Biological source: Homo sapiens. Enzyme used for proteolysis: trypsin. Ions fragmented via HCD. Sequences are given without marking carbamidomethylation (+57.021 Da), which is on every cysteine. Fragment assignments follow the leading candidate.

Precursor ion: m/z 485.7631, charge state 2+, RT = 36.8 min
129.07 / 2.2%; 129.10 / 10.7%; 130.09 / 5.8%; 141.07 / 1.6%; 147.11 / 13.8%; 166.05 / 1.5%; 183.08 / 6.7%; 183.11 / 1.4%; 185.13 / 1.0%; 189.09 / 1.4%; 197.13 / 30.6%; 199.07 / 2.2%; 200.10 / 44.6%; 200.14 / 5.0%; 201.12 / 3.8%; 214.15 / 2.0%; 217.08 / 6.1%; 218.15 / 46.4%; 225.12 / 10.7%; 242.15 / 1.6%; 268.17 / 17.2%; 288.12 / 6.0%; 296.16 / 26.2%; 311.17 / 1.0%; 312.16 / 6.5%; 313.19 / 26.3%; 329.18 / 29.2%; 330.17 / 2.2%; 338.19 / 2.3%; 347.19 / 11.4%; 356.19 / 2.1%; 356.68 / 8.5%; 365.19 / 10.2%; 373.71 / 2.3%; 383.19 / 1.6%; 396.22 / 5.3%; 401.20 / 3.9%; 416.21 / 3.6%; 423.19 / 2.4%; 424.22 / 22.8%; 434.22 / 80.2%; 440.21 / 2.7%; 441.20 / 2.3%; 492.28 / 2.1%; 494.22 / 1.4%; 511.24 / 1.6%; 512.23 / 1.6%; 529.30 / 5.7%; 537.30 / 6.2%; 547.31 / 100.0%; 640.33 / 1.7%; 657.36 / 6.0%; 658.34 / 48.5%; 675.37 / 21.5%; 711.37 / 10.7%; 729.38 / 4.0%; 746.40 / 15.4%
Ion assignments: 129.10: y1-H2O, 130.09: y1-NH3, 147.11: y1, 185.13: int(LA), 189.09: int(SE-CO), 197.13: a2, 199.07: int(SE-H2O), 200.10: int(AQ), 200.14: y2-H2O, 201.12: y2-NH3, 214.15: int(QL-CO), 217.08: int(SE), 218.15: y2, 225.12: b2, 242.15: int(QL), 268.17: a3, 288.12: int(SEA), 296.16: b3, 313.19: int(LAQ), 329.18: y3-H2O, 330.17: y3-NH3, 338.19: y6^2+, 347.19: y3, 365.19: y7-NH3^2+, 373.71: y7^2+, 396.22: a4, 401.20: int(LSEA), 416.21: y4-H2O, 424.22: b4, 434.22: y4, 537.30: b5, 547.31: y5, 657.36: y6-H2O, 658.34: y6-NH3, 675.37: y6, 729.38: y7-NH3, 746.40: y7
Peptide call: (pyro)-QLAQLSEAK
Estimated probability: 0.99
Next best: n/a
Modifications: cyclisation to pyroglutamate on the N-terminus
Formula: C42H71N11O15
Precursor mass error: -1.5 ppm
From protein: Zinc finger protein SNAI1 (SNAI1, O95863)
Organism: Homo sapiens
Observed mass: 969.512 Da